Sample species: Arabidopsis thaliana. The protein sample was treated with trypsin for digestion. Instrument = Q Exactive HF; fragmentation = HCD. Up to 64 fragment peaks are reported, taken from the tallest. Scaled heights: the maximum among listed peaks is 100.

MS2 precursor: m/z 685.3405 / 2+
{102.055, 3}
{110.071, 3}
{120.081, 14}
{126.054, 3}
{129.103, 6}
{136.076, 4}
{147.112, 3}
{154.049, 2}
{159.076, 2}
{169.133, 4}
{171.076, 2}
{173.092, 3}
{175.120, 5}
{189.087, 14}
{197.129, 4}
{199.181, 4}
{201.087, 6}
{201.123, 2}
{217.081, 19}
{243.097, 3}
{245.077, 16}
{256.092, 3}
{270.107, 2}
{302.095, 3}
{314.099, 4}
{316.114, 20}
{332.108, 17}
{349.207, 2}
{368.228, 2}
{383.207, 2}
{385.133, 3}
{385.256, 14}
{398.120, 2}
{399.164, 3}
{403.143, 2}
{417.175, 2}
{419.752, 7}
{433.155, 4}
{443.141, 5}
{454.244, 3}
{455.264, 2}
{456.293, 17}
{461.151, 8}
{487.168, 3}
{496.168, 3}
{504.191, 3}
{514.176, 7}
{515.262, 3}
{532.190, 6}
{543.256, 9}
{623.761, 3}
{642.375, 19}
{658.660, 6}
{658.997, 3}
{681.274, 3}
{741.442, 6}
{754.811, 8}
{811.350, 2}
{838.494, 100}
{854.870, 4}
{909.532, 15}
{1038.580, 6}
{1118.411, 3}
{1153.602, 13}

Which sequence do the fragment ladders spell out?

Charge 2+ and m/z 685.3405 put the neutral mass of the precursor at 1368.666 Da.

Here is the y series, read from the C-terminus and starting from water plus a proton (19.018):
y1 175.120: +156.102 = R
y3 385.256: +210.136 = a gap consistent with L/I + P
y4 456.293: +71.037 = A
y5 642.375: +186.082 = W
y6 741.442: +99.067 = V
y7 838.494: +97.052 = P
y8 909.532: +71.038 = A
y9 1038.580: +129.048 = E
y10 1153.602: +115.022 = D
Whole peptide (MH+) minus the last y ion: 216.07 = a gap consistent with D + T, or E + S

b-ion series, N-terminus onward, starting at 1.007 (a proton):
b2 217.081: +216.074 = a gap consistent with D + T, or E + S
b3 332.108: +115.027 = D
b4 461.151: +129.043 = E
b5 532.190: +71.039 = A

Sequence with mass gaps: [gap 216.074]DEAPVWA[gap 210.136]R.

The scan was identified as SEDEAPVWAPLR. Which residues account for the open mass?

SE weighs 216.075, for the gap of 216.074.
PL weighs 210.137, for the gap of 210.136.
Calculated mass 1368.667 Da; observed 1368.666 Da.

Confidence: 0.99
Peak identities: 102.06 -> Imm-E, 169.13 -> internal PV-CO, 173.09 -> internal EA-CO, 175.12 -> y1, 189.09 -> a2, 197.13 -> internal PV, 201.09 -> internal EA, 217.08 -> b2, 245.08 -> internal ED, 314.10 -> b3-H2O, 316.11 -> internal DEA, 332.11 -> b3, 368.23 -> y3-NH3, 383.21 -> internal PVW, 385.26 -> y3, 419.75 -> y7++, 433.16 -> a4, 443.14 -> b4-H2O, 454.24 -> internal APVW, 455.26 -> y8++, 456.29 -> y4, 461.15 -> b4, 504.19 -> a5, 514.18 -> b5-H2O, 532.19 -> b5, 642.38 -> y5, 741.44 -> y6, 838.49 -> y7, 909.53 -> y8, 1038.58 -> y9, 1153.60 -> y10